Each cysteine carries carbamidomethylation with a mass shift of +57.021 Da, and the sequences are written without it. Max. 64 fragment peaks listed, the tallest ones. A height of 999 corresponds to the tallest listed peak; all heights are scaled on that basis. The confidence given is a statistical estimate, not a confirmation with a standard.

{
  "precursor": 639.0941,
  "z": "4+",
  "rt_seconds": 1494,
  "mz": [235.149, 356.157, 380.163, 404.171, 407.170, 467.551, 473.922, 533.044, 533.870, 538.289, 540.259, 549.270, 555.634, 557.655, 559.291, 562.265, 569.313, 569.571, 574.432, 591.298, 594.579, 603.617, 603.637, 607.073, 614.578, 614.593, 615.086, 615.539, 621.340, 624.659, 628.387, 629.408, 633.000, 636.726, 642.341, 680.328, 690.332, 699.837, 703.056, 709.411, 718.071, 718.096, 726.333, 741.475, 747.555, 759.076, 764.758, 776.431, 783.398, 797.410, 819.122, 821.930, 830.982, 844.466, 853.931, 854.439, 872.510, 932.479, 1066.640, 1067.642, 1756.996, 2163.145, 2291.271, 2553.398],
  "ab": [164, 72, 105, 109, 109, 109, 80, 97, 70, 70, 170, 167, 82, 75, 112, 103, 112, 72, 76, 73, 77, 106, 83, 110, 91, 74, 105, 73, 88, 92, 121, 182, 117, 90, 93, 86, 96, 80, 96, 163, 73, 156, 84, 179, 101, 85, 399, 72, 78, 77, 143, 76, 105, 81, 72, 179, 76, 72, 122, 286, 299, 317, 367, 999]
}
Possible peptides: {"VYKGPDHPHEAQKPLDLPIRDK": "90%"}
Mods: none | Chemical formula: C115H181N33O33 | Precursor error: -1.0 ppm | Explained intensity: 38% | Bonds covered: 8 of 21 | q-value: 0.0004 | Precursor neutral mass: 2552.347 Da
Labelled peaks:
y5 628.387
y6 741.475
y9 1066.640
y15 1756.996
y19 2163.145
y20 2291.271
b7 797.410
b12^2+ 680.328
b20^3+ 764.758
b6-18 642.341
a2 235.149
p 2553.398

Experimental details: Sample origin: Arabidopsis thaliana. The sample: material: seedlings; time: 10 days; extract: anti-GFP immunoprecipitation. Proteins were proteolysed with trypsin. The instrument was timsTOF Pro, and the fragmentation method was CID.